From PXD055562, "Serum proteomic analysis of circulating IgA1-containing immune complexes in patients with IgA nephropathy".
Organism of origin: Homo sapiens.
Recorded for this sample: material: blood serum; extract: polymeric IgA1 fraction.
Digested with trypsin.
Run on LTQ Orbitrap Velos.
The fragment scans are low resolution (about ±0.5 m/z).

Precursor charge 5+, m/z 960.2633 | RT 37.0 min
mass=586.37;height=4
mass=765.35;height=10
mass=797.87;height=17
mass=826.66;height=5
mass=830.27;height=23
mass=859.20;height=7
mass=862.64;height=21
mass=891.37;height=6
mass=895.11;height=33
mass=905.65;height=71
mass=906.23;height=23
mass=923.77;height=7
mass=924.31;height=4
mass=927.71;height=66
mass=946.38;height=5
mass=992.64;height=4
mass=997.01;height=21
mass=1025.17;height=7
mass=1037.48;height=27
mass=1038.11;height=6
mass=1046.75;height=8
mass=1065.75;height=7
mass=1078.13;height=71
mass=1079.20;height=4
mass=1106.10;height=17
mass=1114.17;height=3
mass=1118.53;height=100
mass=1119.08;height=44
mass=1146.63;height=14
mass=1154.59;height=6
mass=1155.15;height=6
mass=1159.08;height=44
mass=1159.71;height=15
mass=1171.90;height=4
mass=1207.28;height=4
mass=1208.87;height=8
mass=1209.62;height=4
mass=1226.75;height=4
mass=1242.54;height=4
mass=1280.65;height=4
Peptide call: EFSQRIFCHGAPPFVVLNM[Oxidation]QHWKSEDLAYVPYYLDLSDHK via the M+1 peak [0.25] or EFSQRIFCHGAPPFVVLN[Deamidated]M[Oxidation]QHWKSEDLAYVPYYLDLSDHK [0.10]
The extra dalton could be deamidation or an isotope peak.
Identified fragments (first sequence):
891.37,b7-NH3
1159.71,b20++